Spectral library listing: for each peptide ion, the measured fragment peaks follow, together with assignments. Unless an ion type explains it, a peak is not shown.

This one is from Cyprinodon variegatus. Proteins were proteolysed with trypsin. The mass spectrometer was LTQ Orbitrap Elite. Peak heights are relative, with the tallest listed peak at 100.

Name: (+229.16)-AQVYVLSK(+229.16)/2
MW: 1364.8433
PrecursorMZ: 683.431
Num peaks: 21
136.076 7 Y immonium
230.170 100 cleaved tag
273.212 18 a1
301.207 37 b1
376.276 21 y1
391.196 5 QVY internal
401.271 11 a2
429.265 63 b2
463.308 26 y2
500.340 19 a3
528.334 38 b3
576.392 30 y3
663.402 9 a4
675.460 15 y4
691.398 54 b4
762.471 10 a5
790.466 26 b5
838.525 15 y5
903.548 9 b6
937.590 5 y6
1365.850 28 precursor
Confidence: confident, 99%

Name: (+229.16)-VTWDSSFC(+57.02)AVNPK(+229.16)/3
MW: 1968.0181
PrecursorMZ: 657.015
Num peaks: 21
120.081 71 F immonium
133.043 24 C(cam) immonium
230.170 56 cleaved tag
237.168 11 y2^2
301.244 8 a1
329.239 23 b1
376.276 55 y1
430.286 27 b2
473.329 100 y2
587.371 32 y3
616.364 14 b3
686.439 11 y4
731.392 53 b4
800.414 15 b5-H2O
818.424 35 b5
877.461 22 a6
887.445 39 b6-H2O
905.456 58 b6
1024.529 14 a7
1052.524 17 b7
1212.555 10 b8
Confidence: confident, 99%

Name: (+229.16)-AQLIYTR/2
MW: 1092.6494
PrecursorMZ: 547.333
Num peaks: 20
136.076 44 Y immonium
158.092 15 y1-NH3
175.119 59 y1
230.170 58 cleaved tag
259.140 25 y2-NH3
273.212 15 a1
276.167 12 y2
301.207 27 b1
401.271 11 a2
422.203 15 y3-NH3
429.266 100 b2
439.229 13 y3
514.355 26 a3
542.350 96 b3
552.314 15 y4
627.438 8 a4
655.434 49 b4
665.398 12 y5
793.457 15 y6
1093.655 83 precursor
Confidence: confident, 99%

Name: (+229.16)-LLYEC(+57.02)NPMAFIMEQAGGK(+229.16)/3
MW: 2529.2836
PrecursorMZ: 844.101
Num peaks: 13
229.100 10 PM internal
230.170 18 cleaved tag
456.337 25 b2
490.319 45 y3
561.355 25 y4
619.399 43 b3
689.415 13 y5
748.440 26 b4
818.456 22 y6
908.469 21 b5
949.490 22 y7
994.521 15 a6
1022.520 100 b6
Confidence: confident, 99%